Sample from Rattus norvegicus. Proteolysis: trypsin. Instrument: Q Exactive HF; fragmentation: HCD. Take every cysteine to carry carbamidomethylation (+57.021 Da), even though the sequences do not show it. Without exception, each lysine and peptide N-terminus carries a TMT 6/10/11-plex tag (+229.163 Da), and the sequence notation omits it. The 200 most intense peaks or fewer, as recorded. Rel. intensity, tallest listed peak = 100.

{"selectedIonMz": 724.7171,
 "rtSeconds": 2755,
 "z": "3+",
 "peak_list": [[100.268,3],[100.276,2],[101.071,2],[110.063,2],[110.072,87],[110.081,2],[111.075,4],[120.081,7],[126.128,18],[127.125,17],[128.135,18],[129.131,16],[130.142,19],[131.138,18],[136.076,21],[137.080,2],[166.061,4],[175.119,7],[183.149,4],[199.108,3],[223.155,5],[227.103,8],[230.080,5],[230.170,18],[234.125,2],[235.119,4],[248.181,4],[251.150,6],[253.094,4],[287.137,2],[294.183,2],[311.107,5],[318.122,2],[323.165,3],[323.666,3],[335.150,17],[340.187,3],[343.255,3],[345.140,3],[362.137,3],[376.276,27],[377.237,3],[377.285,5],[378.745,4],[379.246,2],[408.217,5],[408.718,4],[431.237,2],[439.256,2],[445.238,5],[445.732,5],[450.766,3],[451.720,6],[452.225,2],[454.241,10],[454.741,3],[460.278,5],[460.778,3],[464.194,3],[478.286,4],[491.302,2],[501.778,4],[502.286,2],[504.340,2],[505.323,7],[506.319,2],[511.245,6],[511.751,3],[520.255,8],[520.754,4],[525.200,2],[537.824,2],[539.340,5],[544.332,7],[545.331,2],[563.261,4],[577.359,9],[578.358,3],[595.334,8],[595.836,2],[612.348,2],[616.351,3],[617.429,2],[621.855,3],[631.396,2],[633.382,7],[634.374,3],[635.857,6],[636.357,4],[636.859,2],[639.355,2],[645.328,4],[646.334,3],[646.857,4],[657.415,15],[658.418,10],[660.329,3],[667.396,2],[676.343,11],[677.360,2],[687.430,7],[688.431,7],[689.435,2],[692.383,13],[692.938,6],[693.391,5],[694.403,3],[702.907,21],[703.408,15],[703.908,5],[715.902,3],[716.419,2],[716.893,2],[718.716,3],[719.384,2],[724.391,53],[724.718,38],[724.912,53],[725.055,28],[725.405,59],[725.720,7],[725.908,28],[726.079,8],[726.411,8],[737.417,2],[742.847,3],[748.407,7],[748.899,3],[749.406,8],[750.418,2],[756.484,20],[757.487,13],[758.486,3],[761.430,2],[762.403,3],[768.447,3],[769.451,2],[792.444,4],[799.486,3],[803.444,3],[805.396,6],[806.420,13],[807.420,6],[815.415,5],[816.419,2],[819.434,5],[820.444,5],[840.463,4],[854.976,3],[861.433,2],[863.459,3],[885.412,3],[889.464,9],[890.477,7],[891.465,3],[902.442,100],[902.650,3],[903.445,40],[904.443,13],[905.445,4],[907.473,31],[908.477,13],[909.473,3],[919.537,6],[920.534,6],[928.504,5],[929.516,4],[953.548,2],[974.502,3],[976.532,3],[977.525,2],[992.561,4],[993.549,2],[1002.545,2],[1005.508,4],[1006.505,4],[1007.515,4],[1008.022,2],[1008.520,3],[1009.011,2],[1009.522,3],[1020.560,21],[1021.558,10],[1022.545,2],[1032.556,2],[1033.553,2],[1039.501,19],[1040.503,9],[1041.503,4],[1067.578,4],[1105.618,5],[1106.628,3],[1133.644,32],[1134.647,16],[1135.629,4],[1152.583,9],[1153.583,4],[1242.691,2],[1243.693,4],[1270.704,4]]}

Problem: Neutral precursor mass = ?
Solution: In daltons, 2171.129, from (m/z − 1.00728) × 3.

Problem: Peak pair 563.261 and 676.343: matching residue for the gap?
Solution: Gap of 113.082 observed, consistent with residue mass 113.084 for leucine or isoleucine (L/I).

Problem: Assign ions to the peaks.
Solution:
imm. H 110.072
imm. H isotope 111.075
imm. F 120.081
reporter ion 126.128
reporter ion 127.125
reporter ion 128.135
reporter ion 129.131
reporter ion 130.142
reporter ion 131.138
y1 175.119
internal-PE-CO 199.108
internal-LH-CO 223.155
internal-PE 227.103
whole tag 230.170
internal-HP 235.119
internal-LH 251.150
y2-NH3 318.122
y2 335.150
internal-PEI 340.187
b1 377.237
internal-PEIV 439.256
y7²⁺ 451.720
y7²⁺ isotope 452.225
b2-H2O 460.278
y3 464.194
b2 478.286
y8-H2O²⁺ 511.245
y8-H2O²⁺ isotope 511.751
y8²⁺ 520.255
y8²⁺ isotope 520.754
y4 563.261
b3 577.359
b3 isotope 578.358
b9²⁺ 635.857
b9²⁺ isotope 636.357
b9²⁺ 2nd isotope 636.859
y5 676.343
b4 692.383
b4 isotope 693.391
p-H2O³⁺ 718.716
p³⁺ 724.718
p³⁺ isotope 725.055
b11²⁺ 748.899
y6 805.396
b5 806.420
b5 isotope 807.420
b13²⁺ 854.976
y7-NH3 885.412
b6-H2O 889.464
y7 902.442
y7 isotope 903.445
y7 2nd isotope 904.443
y7 3rd isotope 905.445
b6 907.473
b6 isotope 908.477
b6 2nd isotope 909.473
a7 992.561
b7-H2O 1002.545
b7 1020.560
b7 isotope 1021.558
y8 1039.501
y8 isotope 1040.503
y8 2nd isotope 1041.503
b8 1133.644
b8 isotope 1134.647
y9 1152.583
y9 isotope 1153.583
b9 1270.704

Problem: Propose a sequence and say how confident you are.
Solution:
1. FTVN(deam)NTILHPEIVECR - probable

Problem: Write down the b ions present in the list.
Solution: b1, b2, b3, b4, b5, b6, b7, b8, b9, b11 and b13.

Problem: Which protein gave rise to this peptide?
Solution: Xaa-Pro dipeptidase (Pepd, Q5I0D7), residues 169 to 184.

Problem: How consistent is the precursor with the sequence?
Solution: A theoretical m/z of 724.7155 puts the error at +2.2 ppm.

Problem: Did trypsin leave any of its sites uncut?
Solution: No, none.